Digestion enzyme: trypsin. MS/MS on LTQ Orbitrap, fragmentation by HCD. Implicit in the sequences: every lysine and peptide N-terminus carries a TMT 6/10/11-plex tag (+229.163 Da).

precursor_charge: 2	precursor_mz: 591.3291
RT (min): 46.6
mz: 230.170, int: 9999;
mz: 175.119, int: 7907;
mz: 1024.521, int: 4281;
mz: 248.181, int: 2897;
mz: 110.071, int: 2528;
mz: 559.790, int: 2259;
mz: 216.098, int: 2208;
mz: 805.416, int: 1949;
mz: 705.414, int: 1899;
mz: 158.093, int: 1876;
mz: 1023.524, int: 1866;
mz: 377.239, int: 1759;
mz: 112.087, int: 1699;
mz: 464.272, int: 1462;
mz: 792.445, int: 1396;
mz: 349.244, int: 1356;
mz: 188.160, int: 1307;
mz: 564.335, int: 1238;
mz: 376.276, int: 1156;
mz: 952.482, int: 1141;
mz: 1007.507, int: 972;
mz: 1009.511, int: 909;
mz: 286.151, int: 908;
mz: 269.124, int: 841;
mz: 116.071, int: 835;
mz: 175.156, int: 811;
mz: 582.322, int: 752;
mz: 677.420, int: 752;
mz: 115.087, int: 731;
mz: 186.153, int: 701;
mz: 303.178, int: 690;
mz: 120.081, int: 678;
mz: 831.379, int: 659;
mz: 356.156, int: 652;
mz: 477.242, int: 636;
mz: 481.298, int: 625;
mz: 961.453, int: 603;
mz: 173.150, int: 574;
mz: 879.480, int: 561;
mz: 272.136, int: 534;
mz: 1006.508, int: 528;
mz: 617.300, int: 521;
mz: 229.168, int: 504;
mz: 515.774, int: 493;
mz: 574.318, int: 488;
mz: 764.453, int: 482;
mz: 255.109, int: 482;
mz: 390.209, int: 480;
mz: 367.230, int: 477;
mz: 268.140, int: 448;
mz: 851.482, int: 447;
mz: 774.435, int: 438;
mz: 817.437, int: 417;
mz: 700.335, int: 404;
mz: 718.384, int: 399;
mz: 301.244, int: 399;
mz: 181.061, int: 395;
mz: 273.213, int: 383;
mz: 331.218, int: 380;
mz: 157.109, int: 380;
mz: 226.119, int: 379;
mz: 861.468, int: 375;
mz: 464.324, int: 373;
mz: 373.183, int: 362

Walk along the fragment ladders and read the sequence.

The 2+ precursor ion, m/z 591.3291, has neutral mass 1180.644 Da.

Series: y; read from: C-terminus; start: water plus a proton (19.018):
y1 175.119: +156.101 = R
y2 303.178: +128.059 = Q
y3 390.209: +87.031 = S
y4 477.242: +87.033 = S
y6 718.384: +241.142 = a gap that may be L/I + Q (this step gives no order)
y7 805.416: +87.032 = S
Delta (MH+ - last y): 376.23 = F with the terminal +229.16

Series: b; read from: N-terminus; start: a proton (1.007):
b1 377.239: +376.232 = F with the terminal +229.16
b2 464.272: +87.033 = S
b4 705.414: +241.142 = a gap that may be L/I + Q (this step gives no order)
b5 792.445: +87.031 = S
b6 879.480: +87.035 = S
Taking water and the last b ion from MH+ leaves 284.16 = a gap that may be Q + R (this step gives no order)

So far the sequence reads FS[gap 241.142]SSQR, with masses in place of the unread parts.

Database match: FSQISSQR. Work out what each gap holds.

241.142: QI, 241.143 by calculation
The peptide's calculated mass is 1180.640 Da.

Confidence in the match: secure
Explained peaks: 230.170 = cleaved tag, 175.119 = y1, 805.416 = y7, 705.414 = b4, 158.093 = y1-NH3, 377.239 = b1, 112.087 = Imm-R-NH3, 464.272 = b2, 792.445 = b5, 349.244 = a1, 564.335 = a3, 286.151 = y2-NH3, 582.322 = prec-H2O++, 677.420 = a4, 303.178 = y2, 120.081 = Imm-F, 477.242 = y4, 879.480 = b6, 574.318 = b3-H2O, 764.453 = a5, 390.209 = y3, 851.482 = a6, 774.435 = b5-H2O, 718.384 = y6, 157.109 = y1-H2O, 861.468 = b6-H2O, 373.183 = y3-NH3